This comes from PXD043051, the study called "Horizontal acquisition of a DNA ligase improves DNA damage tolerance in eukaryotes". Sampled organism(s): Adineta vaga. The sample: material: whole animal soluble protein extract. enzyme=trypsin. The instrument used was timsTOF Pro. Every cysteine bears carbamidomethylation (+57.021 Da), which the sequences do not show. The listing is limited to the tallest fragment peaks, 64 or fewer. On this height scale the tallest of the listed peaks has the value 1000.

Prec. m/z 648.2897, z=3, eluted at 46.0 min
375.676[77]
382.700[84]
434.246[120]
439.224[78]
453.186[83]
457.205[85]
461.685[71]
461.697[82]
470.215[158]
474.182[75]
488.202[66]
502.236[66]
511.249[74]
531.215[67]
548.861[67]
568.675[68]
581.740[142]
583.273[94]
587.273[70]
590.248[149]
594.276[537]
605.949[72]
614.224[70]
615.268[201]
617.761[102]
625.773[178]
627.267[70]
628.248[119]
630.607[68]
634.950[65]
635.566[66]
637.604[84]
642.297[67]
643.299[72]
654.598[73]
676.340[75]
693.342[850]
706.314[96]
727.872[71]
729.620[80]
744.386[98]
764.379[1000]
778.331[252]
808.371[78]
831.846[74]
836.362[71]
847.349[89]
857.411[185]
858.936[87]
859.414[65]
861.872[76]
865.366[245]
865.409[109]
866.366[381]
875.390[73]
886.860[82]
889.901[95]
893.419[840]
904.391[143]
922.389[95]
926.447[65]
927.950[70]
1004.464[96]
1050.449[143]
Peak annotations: {"y4": 434.25, "y5 +C": 594.28, "y6 +V": 693.34, "y7 +A": 764.38, "y7²⁺": 382.70, "y8 +E": 893.42, "y9²⁺ +Q": 511.25, "y11²⁺ +SG": 583.27, "b5": 615.27, "b6 +Y": 778.33, "b7 +S": 865.37, "b8 +G": 922.39, "b8²⁺": 461.70, "b9 +Q": 1050.45, "b10²⁺ +E": 590.25, "b11²⁺ +A": 625.77, "y9-NH3": 1004.46, "y9-H2O²⁺": 502.24, "b7-H2O": 847.35, "b8-H2O": 904.39, "b10-NH3²⁺": 581.74, "a5": 587.27, "precursor-H2O³⁺": 642.30}
Peptide: GFCHLYSGQEAVCVGMK (prob. 99%)
Modifications: only the fixed ones | Monoisotopic mass: 1941.8536 Da | Mass error: -3.2 ppm | Matched intensity: 60% | Bond coverage: 9 of 16 | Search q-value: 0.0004 | Observed mass: 1941.847 Da